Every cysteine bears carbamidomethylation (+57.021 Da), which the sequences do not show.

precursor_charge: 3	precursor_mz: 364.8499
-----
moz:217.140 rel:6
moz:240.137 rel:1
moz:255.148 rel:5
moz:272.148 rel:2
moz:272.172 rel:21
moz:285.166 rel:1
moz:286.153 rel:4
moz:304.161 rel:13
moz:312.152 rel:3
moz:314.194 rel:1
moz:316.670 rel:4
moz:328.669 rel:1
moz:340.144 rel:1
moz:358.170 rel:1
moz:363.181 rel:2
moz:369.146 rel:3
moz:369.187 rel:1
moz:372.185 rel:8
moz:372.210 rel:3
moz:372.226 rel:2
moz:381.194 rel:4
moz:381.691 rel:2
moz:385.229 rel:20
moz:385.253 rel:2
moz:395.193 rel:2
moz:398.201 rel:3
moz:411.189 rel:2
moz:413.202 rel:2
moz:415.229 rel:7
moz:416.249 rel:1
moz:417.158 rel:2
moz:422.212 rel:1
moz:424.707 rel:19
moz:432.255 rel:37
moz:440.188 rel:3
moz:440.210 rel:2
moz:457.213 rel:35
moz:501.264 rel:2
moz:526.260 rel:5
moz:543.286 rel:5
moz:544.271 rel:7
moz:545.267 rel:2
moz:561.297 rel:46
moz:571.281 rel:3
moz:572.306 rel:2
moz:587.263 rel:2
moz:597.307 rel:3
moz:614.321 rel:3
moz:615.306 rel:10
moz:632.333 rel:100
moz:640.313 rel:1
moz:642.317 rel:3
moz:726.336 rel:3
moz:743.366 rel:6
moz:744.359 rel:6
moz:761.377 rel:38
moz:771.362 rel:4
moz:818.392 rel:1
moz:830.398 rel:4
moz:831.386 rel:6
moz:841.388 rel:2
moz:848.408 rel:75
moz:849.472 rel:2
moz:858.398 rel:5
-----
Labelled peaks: y4-H2O++ = 272.148, y2-H2O = 286.153, y2 = 304.161, y5++ = 316.670, y6-H2O++ = 372.185, y6++ = 381.194, b7++ = 395.193, y3-NH3 = 415.229, internal-SEAE = 417.158, y7++ = 424.707, y3 = 432.255, y4-H2O = 543.286, y4-NH3 = 544.271, y4 = 561.297, y5-H2O = 614.321, y5-NH3 = 615.306, y5 = 632.333, y6-H2O = 743.366, y6 = 761.377, b7-H2O = 771.362, y7-H2O = 830.398, y7-NH3 = 831.386, y7 = 848.408
Plausible peptides:
* MISEAEKER	confident
Modified residues: none
Calculated mass: 1091.5281 Da
Precursor error: -0.2 ppm
Matched intensity: 71%
Backbone bonds with an ion: 6 of 8
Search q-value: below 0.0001
Measured neutral mass: 1091.528 Da
Residues the ladder does not order: M1-I2, E8-R9

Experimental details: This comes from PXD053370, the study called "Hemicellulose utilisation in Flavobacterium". Sample origin: Flavobacterium sp. F52. Experimental condition: strain: DSM2064 (UW101); material: whole cells; medium: minimal A medium with xyloglucan. Cleavage enzyme: trypsin. MS instrument: Orbitrap Fusion.